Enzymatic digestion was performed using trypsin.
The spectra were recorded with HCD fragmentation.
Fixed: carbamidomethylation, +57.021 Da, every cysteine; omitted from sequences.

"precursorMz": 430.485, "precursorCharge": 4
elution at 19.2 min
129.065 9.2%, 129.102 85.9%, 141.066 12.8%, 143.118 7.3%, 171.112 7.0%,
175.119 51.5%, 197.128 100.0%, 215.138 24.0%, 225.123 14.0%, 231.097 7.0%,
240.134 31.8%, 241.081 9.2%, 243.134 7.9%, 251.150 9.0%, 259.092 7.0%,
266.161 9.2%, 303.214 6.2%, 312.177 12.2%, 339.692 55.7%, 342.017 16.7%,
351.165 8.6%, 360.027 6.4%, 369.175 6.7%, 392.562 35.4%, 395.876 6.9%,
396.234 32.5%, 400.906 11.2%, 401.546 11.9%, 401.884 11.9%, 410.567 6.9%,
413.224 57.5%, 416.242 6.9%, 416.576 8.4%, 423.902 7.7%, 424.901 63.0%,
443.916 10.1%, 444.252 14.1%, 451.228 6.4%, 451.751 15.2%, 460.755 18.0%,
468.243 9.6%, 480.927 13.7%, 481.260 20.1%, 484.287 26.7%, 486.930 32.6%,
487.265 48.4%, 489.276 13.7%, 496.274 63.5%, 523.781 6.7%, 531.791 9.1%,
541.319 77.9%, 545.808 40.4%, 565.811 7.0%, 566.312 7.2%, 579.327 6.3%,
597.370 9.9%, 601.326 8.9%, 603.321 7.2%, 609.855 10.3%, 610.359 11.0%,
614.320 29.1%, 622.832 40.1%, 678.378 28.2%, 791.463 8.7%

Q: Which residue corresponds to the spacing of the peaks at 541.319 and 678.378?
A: A difference of 137.059 is observed; it matches histidine (H), residue mass 137.059.

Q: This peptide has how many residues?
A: 14 amino acid residues.

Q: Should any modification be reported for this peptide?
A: No reportable modification.

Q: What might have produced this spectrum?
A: ELEEKVAELHKTHR
Match confidence: near certain

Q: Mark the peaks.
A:
| m/z | ion |
|---|---|
| 175.119 | y1 |
| 312.177 | y2 |
| 413.224 | y3 |
| 541.319 | y4 |
| 678.378 | y5 |
| 339.692 | y5 2+ |
| 791.463 | y6 |
| 396.234 | y6 2+ |
| 460.755 | y7 2+ |
| 496.274 | y8 2+ |
| 545.808 | y9 2+ |
| 609.855 | y10 2+ |
| 243.134 | b2 |
| 451.751 | y7-H2O 2+ |
| 487.265 | y8-H2O 2+ |
| 225.123 | b2-H2O |
| 215.138 | a2 |
| 143.118 | internal VA-CO |
| 171.112 | internal VA |
| 231.097 | internal EE-CO |
| 241.081 | internal EE-H2O |
| 251.150 | internal LH |
| 259.092 | internal EE |
| 266.161 | internal HK |
| 451.228 | internal AELH |
| 610.359 | y10 2+ isotope |

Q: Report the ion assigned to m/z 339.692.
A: mz=339.692; ion=y5 2+; description=the last 5 residues (HKTHR), charge 2+

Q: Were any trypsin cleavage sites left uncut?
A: After K5 and K11; 2 in total.